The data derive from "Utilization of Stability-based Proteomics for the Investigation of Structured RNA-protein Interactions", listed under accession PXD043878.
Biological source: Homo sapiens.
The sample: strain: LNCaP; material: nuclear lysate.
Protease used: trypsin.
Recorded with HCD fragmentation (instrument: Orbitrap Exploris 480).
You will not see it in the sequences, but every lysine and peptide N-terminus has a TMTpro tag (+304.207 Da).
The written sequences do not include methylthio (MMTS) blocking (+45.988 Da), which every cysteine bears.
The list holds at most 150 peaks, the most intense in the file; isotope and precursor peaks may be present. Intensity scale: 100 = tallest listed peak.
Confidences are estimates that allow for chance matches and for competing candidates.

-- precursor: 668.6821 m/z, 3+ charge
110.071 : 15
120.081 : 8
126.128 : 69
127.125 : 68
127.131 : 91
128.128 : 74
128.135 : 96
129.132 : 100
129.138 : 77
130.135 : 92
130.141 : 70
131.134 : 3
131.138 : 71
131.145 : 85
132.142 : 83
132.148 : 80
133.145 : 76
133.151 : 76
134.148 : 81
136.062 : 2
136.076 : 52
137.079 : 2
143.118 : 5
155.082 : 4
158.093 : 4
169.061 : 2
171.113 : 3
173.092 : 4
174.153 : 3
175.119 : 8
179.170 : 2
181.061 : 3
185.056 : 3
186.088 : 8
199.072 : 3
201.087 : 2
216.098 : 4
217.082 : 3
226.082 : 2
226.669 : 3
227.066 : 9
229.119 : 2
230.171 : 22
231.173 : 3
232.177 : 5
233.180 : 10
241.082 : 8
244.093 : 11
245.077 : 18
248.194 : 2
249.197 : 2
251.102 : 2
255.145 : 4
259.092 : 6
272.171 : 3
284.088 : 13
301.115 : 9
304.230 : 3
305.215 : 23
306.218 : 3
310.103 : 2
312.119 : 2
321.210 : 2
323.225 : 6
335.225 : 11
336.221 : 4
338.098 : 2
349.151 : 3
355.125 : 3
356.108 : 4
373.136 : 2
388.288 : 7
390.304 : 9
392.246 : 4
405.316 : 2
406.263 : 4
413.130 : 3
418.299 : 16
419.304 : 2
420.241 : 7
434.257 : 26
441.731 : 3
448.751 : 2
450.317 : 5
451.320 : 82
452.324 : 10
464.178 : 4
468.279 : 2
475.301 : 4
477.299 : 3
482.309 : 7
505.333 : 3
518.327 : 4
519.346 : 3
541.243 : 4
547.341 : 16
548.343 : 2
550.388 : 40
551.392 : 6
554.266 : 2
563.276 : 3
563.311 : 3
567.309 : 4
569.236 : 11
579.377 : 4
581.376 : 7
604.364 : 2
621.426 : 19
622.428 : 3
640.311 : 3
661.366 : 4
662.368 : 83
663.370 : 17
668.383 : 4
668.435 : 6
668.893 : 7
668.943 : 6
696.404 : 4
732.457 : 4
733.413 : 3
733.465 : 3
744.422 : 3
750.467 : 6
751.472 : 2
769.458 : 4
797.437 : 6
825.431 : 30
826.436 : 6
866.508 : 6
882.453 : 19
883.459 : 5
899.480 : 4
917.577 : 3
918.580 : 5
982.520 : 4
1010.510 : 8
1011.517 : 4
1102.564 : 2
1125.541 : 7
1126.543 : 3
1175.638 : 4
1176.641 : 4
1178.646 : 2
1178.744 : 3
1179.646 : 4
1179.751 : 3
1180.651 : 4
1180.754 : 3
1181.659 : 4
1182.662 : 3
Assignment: EIDYGQDEEAVK
Confidence: 0.99
Could also be: n/a
Mods: only the fixed ones
Elemental formula: C75[13C]14H140N16[15N]4O31
Precursor mass error: -5.0 ppm
Explained intensity: 83%
Cleavages seen: 11 of 11
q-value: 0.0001
Protein match: Poly [ADP-ribose] polymerase 1 (PARP1, P09874)
Location: 642-653
Species: Homo sapiens
Precursor neutral mass: 2003.024 Da
Peptide ends: one end was not made by the enzyme
Residues the ladder does not order: none
Assigned peaks: reporter ion at 126.128; reporter ion at 127.125; reporter ion at 127.131; reporter ion at 128.128; reporter ion at 128.135; reporter ion at 129.132; reporter ion at 129.138; reporter ion at 130.135; reporter ion at 130.141; reporter ion at 131.134; reporter ion at 131.138; reporter ion at 131.145; reporter ion at 132.142; reporter ion at 132.148; reporter ion at 133.145; reporter ion at 133.151; reporter ion at 134.148; imm(Y) at 136.076; imm(Y) M+1 at 137.079; AV-CO internal at 143.118; GQ-CO internal at 158.093; AV internal at 171.113; EA-CO internal at 173.092; GQ internal at 186.088; EA internal at 201.087; QD-CO internal at 216.098; DE-CO internal at 217.082; DE-H2O internal at 227.066; ID internal at 229.119; EE-H2O internal at 241.082; QD internal at 244.093; DE internal at 245.077; EE internal at 259.092; GQD internal at 301.115; intact tag at 305.215; intact tag M+1 at 306.218; YGQ internal at 349.151; QDE-H2O internal at 355.125; QDE internal at 373.136; a1 at 406.263; b1 at 434.257; y1 at 451.320; y1 M+1 at 452.324; DYGQ internal at 464.178; a2 at 519.346; b2 at 547.341; b2 M+1 at 548.343; y2 at 550.388; y2 M+1 at 551.392; y3 at 621.426; y3 M+1 at 622.428; b3 at 662.368; b3 M+1 at 663.370; y4-H2O at 732.457; y4-H2O M+1 at 733.465; y4 at 750.467; y4 M+1 at 751.472; a4 at 797.437; b4 at 825.431; b4 M+1 at 826.436; b5 at 882.453; b5 M+1 at 883.459; a6 at 982.520; b6 at 1010.510; b6 M+1 at 1011.517; b7 at 1125.541; b7 M+1 at 1126.543